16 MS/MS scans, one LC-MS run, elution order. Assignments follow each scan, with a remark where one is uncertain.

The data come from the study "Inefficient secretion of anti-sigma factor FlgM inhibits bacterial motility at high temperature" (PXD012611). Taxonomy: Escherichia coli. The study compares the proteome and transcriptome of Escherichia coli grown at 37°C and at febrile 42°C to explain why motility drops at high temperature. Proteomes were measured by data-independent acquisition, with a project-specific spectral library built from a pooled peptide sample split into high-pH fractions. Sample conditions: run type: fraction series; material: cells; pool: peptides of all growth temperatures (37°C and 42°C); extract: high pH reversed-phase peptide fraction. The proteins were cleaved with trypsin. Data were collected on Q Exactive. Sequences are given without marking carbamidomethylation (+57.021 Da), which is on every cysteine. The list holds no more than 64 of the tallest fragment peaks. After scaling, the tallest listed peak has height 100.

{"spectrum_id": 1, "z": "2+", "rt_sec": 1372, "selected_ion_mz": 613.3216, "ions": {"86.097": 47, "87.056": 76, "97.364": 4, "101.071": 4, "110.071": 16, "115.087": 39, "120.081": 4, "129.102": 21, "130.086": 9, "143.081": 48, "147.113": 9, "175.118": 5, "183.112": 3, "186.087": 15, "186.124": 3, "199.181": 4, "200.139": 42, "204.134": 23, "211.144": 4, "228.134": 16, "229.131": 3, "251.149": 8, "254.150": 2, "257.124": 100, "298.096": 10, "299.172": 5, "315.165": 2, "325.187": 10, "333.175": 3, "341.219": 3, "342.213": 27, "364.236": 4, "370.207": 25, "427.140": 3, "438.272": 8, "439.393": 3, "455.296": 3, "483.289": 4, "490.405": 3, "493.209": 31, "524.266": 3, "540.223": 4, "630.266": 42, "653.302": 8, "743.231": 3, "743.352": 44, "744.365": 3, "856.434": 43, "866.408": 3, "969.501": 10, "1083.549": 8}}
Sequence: AANIILHCEGK (confident)
Peak assignments: 86.097 [imm L/I], 87.056 [imm N], 110.071 [imm H], 115.087 [a2], 129.102 [y1-H2O], 130.086 [y1-NH3], 143.081 [b2], 147.113 [y1], 186.087 [int(AN)], 186.124 [y2-H2O], 200.139 [int(NI-CO)], 204.134 [y2], 228.134 [int(NI)], 229.131 [a3], 251.149 [int(LH)], 257.124 [b3], 298.096 [int(HC)], 299.172 [int(ANI)], 315.165 [y3-H2O], 333.175 [y3], 341.219 [int(NII)], 342.213 [a4], 364.236 [int(ILH)], 370.207 [b4], 427.140 [int(HCE)], 455.296 [a5], 483.289 [b5], 493.209 [y4], 524.266 [int(ILHC)], 540.223 [int(LHCE)], 630.266 [y5], 743.352 [y6], 856.434 [y7], 1083.549 [y9]

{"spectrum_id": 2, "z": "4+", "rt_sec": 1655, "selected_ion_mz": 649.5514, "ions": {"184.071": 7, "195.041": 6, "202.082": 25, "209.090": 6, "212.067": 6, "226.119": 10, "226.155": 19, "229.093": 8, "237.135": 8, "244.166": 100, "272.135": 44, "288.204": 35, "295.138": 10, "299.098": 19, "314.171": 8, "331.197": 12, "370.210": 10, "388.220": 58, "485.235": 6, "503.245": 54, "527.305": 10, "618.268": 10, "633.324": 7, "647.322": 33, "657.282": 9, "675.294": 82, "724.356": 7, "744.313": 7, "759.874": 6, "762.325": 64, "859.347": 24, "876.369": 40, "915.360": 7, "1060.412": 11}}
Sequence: none found

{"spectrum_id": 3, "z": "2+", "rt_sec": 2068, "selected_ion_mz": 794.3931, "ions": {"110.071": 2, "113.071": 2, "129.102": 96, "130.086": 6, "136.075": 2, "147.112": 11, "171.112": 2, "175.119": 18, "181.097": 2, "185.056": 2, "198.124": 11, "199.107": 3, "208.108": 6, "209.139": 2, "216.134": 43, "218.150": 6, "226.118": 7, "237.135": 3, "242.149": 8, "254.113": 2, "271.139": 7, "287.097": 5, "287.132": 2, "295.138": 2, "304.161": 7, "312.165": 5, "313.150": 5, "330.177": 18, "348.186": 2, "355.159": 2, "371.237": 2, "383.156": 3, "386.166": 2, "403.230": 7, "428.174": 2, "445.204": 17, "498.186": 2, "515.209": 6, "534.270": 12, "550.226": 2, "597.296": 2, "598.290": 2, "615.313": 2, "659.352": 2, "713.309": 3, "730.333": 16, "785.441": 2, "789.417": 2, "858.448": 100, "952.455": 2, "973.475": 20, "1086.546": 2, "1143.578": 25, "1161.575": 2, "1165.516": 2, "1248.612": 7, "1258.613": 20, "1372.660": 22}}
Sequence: no peptide assigned

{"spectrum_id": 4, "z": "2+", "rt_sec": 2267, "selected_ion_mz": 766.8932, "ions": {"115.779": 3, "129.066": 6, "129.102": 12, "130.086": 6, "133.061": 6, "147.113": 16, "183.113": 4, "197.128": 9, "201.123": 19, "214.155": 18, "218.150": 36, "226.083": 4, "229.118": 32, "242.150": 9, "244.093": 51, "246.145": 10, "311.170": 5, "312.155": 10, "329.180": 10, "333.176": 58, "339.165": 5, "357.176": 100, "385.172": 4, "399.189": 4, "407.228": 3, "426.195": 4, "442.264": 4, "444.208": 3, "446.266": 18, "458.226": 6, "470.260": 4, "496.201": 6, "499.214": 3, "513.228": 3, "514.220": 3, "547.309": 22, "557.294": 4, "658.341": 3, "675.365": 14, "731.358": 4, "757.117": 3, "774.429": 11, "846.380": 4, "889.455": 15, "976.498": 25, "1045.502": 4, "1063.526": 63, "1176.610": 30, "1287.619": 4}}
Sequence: unknown

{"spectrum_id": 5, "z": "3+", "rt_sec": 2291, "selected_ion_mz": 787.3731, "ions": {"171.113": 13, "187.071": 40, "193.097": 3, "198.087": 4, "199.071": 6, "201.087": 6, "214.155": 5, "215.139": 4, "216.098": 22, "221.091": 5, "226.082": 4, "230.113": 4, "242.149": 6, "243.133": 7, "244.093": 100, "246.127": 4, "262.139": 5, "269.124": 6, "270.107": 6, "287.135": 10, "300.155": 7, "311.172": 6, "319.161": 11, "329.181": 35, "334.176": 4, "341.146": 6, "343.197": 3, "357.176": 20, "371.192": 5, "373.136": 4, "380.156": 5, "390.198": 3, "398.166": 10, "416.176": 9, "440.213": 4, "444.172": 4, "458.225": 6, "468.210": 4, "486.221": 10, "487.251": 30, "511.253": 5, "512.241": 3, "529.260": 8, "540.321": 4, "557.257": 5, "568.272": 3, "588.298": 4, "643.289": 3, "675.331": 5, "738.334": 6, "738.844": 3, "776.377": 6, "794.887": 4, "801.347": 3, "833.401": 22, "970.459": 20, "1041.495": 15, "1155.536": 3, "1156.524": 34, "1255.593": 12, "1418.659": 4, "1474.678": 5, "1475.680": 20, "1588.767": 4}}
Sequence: DAGIEASQIGYVNAHGTSTPAGDK picked at isotope +1 (probable)
Peak assignments: 171.113 [int(GI)], 187.071 [b2], 193.097 [int(GY-CO)], 201.087 [int(EA)], 214.155 [int(QI-CO)], 215.139 [int(IE-CO)], 216.098 [a3], 221.091 [int(GY)], 226.082 [b3-H2O], 242.149 [int(QI)], 243.133 [int(IE)], 244.093 [b3], 262.139 [y2], 269.124 [int(ASQ-H2O)], 287.135 [int(ASQ)], 300.155 [int(GIE)], 319.161 [y3], 329.181 [a4], 334.176 [int(IGY)], 341.146 [int(PAGD)], 357.176 [b4], 371.192 [int(AGIE)], 390.198 [y4], 416.176 [int(EASQ)], 458.225 [a5], 468.210 [b5-H2O], 486.221 [b5], 487.251 [y5], 512.241 [y11-H2O²⁺], 529.260 [a6], 557.257 [b6], 588.298 [y6], 675.331 [y7], 776.377 [y8], 833.401 [y9], 970.459 [y10], 1041.495 [y11], 1155.536 [y12], 1474.678 [y15], 1475.680 [y15 M+1]

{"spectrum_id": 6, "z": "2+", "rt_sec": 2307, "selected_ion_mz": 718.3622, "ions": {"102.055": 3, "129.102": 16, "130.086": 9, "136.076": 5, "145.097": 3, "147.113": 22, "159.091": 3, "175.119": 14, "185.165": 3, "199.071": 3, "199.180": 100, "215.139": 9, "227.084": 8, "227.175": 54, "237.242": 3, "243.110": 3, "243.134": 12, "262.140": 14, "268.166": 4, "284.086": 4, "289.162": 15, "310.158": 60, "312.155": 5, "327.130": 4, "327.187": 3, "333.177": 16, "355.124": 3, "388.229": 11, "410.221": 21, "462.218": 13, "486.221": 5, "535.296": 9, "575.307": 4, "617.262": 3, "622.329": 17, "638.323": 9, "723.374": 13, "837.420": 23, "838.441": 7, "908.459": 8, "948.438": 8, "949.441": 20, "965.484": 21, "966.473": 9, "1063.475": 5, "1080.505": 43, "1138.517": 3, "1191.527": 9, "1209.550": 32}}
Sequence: not identified

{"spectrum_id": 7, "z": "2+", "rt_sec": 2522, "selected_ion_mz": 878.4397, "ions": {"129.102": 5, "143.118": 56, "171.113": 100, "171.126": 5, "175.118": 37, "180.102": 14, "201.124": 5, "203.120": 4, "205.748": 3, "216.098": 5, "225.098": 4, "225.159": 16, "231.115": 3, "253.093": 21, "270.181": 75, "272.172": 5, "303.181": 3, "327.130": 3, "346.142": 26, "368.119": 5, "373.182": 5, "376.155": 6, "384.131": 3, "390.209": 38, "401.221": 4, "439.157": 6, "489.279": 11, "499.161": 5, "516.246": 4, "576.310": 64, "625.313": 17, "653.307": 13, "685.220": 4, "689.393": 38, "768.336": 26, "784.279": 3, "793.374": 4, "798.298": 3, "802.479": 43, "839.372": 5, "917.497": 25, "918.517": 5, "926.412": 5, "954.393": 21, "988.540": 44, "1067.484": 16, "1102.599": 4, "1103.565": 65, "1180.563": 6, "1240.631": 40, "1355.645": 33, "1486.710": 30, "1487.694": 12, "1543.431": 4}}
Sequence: no confident match
Several fragments fit a peptide of similar m/z: AVVMDHDANIISVSQR, charge 2, m/z 877.95; its peaks: 171.113 [b2], 175.118 [y1], 270.181 [b3], 390.209 [y3], 401.221 [b4], 489.279 [y4], 516.246 [b5], 576.310 [y5], 653.307 [b6], 689.393 [y6], 768.336 [b7], 802.479 [y7], 839.372 [b8]

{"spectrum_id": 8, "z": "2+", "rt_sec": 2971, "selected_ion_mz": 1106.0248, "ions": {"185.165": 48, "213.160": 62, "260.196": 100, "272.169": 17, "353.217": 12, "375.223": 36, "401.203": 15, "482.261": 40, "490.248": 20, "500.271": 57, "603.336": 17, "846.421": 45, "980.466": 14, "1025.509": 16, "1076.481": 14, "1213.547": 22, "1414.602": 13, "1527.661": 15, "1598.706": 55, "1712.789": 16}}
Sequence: unassigned
Several fragments fit a peptide of similar m/z: VLESAIANAEHNDGADIDDLK, charge 2, m/z 1105.53; its peaks: 213.160 [b2], 260.196 [y2], 375.223 [y3], 490.248 [y4], 500.271 [b5], 603.336 [y5], 846.421 [y8]

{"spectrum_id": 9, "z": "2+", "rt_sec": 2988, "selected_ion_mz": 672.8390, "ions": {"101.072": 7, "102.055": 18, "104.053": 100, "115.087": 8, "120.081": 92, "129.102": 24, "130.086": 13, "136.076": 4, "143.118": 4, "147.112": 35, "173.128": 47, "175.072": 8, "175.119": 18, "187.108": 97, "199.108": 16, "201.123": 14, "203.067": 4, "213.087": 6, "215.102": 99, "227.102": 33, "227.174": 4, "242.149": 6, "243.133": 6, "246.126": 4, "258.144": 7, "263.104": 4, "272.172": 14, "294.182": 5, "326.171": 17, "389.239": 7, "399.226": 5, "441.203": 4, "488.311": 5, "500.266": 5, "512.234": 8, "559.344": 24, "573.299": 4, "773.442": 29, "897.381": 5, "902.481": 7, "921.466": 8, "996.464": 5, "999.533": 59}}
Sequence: no reliable match

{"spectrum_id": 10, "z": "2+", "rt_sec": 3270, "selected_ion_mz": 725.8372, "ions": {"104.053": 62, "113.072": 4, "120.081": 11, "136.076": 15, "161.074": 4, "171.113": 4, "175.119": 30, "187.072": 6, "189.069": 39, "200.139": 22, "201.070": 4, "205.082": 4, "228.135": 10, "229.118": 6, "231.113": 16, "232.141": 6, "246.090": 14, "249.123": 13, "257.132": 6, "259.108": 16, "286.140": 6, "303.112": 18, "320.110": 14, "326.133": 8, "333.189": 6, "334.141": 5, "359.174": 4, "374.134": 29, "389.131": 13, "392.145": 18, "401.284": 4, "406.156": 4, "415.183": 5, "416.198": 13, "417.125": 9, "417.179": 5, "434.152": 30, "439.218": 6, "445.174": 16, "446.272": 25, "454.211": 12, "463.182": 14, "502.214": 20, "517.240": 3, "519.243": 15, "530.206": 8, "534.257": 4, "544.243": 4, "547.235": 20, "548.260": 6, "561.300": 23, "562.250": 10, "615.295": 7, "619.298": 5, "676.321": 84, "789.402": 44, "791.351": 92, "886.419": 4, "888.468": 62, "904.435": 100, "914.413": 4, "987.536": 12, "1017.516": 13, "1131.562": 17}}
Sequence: none found

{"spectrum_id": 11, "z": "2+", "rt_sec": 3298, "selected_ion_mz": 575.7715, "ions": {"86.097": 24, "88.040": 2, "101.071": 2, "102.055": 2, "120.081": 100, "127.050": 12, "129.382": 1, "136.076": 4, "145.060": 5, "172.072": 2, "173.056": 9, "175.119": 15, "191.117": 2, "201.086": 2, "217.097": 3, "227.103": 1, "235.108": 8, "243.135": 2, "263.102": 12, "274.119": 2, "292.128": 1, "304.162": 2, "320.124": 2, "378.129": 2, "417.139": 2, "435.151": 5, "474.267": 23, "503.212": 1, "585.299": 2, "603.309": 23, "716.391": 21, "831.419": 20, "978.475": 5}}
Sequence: MRAMLEDER (possible)
Peak assignments: 86.097 [imm L/I], 88.040 [imm D], 102.055 [imm E], 175.119 [y1], 304.162 [y2], 585.299 [b5-H2O], 603.309 [b5]

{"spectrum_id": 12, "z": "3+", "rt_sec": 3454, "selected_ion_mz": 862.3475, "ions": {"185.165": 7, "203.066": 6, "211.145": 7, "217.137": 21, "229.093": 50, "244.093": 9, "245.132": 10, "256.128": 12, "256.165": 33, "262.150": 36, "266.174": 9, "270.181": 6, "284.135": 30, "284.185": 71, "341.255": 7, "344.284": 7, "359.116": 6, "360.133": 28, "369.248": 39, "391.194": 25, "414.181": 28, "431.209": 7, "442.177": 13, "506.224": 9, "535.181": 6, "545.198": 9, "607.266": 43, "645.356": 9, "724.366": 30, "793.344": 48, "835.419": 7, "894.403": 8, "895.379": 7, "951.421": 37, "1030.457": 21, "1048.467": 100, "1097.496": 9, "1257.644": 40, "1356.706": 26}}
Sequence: GGNMVDQDWMDSSNPGTWTDESR (probable)
Peak assignments: 203.066 [int(DS)], 229.093 [b3], 244.093 [int(DQ)], 256.128 [int(PGT)], 262.150 [y2], 359.116 [int(DQD)], 360.133 [b4], 391.194 [y3], 442.177 [b5-NH3], 506.224 [y4], 545.198 [int(DQDW)], 607.266 [y5], 793.344 [y6], 894.403 [y7], 951.421 [y8], 1030.457 [y9-H2O], 1048.467 [y9]
Apparently also in the isolation window: VGVIVGAEQQVAEVAQK, charge 2, m/z 862.98; its peaks: 256.165 [b3], 369.248 [b4], 645.356 [y6], 1257.644 [y12], 1356.706 [y13]

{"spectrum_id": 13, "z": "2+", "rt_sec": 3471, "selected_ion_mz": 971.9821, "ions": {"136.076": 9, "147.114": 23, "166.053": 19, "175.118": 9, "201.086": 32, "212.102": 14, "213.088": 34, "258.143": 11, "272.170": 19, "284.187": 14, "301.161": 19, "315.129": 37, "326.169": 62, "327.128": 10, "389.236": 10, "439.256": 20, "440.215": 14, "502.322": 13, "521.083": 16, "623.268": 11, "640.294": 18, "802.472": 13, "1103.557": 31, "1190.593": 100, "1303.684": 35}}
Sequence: no peptide assigned

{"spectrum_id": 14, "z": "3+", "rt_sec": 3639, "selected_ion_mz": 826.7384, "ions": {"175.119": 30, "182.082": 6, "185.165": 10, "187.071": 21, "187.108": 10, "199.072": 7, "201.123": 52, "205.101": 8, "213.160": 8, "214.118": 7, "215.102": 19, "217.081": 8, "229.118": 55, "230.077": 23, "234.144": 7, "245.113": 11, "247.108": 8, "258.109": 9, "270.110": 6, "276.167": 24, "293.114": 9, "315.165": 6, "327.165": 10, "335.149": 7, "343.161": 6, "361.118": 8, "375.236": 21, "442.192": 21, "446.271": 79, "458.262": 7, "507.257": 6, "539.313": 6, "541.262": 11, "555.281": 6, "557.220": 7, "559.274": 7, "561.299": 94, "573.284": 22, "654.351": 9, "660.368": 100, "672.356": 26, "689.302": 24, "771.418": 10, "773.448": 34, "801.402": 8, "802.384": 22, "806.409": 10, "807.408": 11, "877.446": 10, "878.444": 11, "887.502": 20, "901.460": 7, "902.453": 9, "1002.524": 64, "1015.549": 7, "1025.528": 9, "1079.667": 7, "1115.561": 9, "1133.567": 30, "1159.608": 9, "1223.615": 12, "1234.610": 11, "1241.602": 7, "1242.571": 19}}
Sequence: no confident match

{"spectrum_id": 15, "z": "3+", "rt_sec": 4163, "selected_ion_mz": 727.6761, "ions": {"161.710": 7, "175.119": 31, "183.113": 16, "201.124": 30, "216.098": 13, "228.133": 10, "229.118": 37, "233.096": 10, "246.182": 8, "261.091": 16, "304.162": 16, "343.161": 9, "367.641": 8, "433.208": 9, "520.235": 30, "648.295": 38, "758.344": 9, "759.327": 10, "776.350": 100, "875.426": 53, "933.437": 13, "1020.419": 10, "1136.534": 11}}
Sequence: METNIVEVENFVQQSEER (confident)
Peak assignments: 175.119 [y1], 201.124 [int(VE-CO)], 216.098 [int(TN)], 228.133 [int(NI)], 229.118 [int(VE)], 233.096 [a2], 261.091 [b2], 304.162 [y2], 343.161 [int(VEN)], 433.208 [y3], 520.235 [y4], 648.295 [y5], 758.344 [y6-H2O], 759.327 [y6-NH3], 776.350 [y6], 875.426 [y7], 1136.534 [y9]

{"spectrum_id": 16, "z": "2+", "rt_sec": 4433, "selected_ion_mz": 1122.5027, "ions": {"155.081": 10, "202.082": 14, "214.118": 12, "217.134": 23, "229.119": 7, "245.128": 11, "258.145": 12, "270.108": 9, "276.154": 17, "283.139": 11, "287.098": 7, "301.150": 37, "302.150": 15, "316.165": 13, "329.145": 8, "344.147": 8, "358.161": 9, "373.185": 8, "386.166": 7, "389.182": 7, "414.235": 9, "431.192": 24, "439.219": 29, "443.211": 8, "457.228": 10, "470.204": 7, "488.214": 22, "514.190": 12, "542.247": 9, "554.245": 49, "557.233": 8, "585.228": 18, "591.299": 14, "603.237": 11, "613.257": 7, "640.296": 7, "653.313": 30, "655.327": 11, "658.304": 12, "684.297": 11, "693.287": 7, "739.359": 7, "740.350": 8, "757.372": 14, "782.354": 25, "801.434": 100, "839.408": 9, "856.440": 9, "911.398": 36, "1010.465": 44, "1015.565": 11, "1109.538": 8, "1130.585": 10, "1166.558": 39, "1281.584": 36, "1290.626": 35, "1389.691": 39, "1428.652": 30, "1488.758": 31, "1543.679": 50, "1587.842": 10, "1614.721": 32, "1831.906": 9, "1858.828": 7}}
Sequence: none found
Several fragments fit a peptide of similar m/z: NSVIDEVVVCDTIPLSDEIK, charge 2, m/z 1123.07; its peaks: 202.082 [b2], 301.150 [b3], 414.235 [b4], 591.299 [y5], 658.304 [b6], 757.372 [b7], 801.434 [y7], 856.440 [b8], 1015.565 [y9], 1290.626 [y11], 1389.691 [y12], 1488.758 [y13], 1831.906 [y16]